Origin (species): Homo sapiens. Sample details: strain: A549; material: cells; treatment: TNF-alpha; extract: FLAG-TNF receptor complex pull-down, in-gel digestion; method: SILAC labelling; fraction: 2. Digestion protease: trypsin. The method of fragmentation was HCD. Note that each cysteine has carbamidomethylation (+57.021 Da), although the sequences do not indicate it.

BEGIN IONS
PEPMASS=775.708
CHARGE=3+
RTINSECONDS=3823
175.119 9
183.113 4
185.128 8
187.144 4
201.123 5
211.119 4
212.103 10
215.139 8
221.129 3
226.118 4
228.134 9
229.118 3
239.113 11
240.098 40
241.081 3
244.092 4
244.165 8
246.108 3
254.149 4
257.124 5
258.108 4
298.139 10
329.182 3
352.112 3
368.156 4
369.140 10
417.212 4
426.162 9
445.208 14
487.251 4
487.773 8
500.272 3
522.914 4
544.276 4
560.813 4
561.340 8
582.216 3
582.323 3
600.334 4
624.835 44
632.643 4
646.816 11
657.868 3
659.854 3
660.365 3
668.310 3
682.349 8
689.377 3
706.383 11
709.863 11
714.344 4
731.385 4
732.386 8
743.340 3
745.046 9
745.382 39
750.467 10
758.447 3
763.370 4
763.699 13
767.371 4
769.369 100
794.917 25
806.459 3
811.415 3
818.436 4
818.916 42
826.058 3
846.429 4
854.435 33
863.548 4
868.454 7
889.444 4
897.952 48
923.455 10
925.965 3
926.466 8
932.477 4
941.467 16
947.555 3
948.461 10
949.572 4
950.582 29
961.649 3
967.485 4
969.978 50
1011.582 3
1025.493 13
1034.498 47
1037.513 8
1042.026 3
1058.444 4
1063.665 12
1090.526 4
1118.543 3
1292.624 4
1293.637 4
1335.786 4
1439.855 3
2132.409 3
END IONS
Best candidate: QQEGSSASSVDLGQMFINNRR as its M+1 isotope (prob. 90%)
Mods: none
Formula: C94H154N32O35S
Calculated mass: 2323.0975 Da
Protein: MAX gene-associated protein (MGA, Q8IWI9)
Neutral mass: 2324.102 Da (M+1 peak)
Order not fixed by the main ion series: S8-V10, L12-R20
Fragment ions:
y1 175.119
y10^2 624.835
y11^2 682.349
y14^2 818.916
y15^2 854.435
y16^2 897.952
y17^2 941.467
y18^2 969.978
y19^2 1034.498
b2 257.124
y9-NH3 1118.543
y16-NH3^2 889.444
y19-H2O^2 1025.493
b2-H2O 239.113
b2-NH3 240.098
b3-H2O 368.156
b3-NH3 369.140
b4-NH3 426.162
b11-H2O 1058.444
prec-H2O^3 769.369
internal-DL-CO 201.123
internal-IN 228.134
internal-DL 229.118
internal-SSA 246.108
internal-QE 258.108